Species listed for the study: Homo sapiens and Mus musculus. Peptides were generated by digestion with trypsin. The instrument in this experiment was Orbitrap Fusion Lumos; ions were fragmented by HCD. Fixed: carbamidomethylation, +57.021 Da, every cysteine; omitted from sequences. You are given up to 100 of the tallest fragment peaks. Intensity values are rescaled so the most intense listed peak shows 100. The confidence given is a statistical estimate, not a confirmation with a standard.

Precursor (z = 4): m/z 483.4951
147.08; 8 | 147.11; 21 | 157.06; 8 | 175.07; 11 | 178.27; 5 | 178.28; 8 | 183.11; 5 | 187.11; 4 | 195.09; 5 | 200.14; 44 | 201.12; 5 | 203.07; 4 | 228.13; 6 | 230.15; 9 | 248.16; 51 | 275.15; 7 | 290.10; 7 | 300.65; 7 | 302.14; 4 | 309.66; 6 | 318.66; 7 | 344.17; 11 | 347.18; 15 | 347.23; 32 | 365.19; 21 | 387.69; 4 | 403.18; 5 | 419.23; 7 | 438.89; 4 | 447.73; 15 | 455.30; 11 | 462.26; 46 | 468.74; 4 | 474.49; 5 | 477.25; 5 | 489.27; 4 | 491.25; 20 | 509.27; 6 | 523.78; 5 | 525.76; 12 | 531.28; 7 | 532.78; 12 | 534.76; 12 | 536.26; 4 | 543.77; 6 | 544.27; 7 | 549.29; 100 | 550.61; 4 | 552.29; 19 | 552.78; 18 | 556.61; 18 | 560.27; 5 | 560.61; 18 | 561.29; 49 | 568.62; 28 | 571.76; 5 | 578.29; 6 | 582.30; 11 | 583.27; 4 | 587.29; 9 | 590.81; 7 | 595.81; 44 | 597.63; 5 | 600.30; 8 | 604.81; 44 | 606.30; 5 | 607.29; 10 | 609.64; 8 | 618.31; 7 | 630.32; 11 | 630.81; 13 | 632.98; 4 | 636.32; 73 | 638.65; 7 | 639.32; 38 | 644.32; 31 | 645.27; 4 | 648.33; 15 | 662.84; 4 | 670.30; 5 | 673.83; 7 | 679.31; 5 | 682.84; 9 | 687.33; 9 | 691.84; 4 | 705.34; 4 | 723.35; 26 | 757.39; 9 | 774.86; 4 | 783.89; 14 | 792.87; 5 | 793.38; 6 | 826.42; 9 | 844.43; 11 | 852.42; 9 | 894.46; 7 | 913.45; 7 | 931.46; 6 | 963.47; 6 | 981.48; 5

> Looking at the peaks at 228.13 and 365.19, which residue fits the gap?
Observed difference: 137.06. Matching residue: histidine (H). Residue mass: 137.06.

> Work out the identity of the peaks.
[(147.11, "y1 +K"), (248.16, "y2 +T"), (347.23, "y3 +V"), (462.26, "y4 +D"), (549.29, "y5 +S"), (275.15, "y5^2"), (636.32, "y6 +S"), (318.66, "y6^2"), (723.35, "y7 +S"), (606.30, "y12^2"), (662.84, "y13^2 +L"), (783.89, "y16^2 +GNA"), (852.42, "y17^2 +H"), (568.62, "y17^3"), (228.13, "b2 +NI"), (365.19, "b3 +H"), (536.26, "b5 +GN"), (607.29, "b6 +A"), (489.27, "b9^2 +LRT"), (532.78, "b10^2 +S"), (561.29, "b11^2 +G"), (604.81, "b12^2 +S"), (648.33, "b13^2 +S"), (691.84, "b14^2 +S"), (792.87, "b16^2 +SD"), (230.15, "y2-H2O"), (531.28, "y5-H2O"), (618.31, "y6-H2O"), (309.66, "y6-H2O^2"), (705.34, "y7-H2O"), (347.18, "b3-H2O"), (523.78, "b10-H2O^2"), (552.29, "b11-H2O^2"), (552.78, "b11-NH3^2"), (595.81, "b12-H2O^2"), (639.32, "b13-H2O^2"), (682.84, "b14-H2O^2"), (200.14, "a2"), (644.32, "prec^3"), (147.08, "internal SS-CO"), (157.06, "internal SS-H2O"), (175.07, "internal SS"), (183.11, "internal VT-H2O"), (195.09, "internal HG"), (201.12, "internal VT"), (203.07, "internal SD"), (290.10, "internal SSD"), (302.14, "internal SDV"), (403.18, "internal SDVT"), (793.38, "b16^2 13C")]

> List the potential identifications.
NIHGNALRTSGSSSSDVTK (confidence 0.99)

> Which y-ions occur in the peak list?
y1, y2, y3, y4, y5, y6, y7, y12, y13, y16 and y17.

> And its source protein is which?
Cytospin-B (SPECC1, Q5M775, Homo sapiens), residues 303 to 321.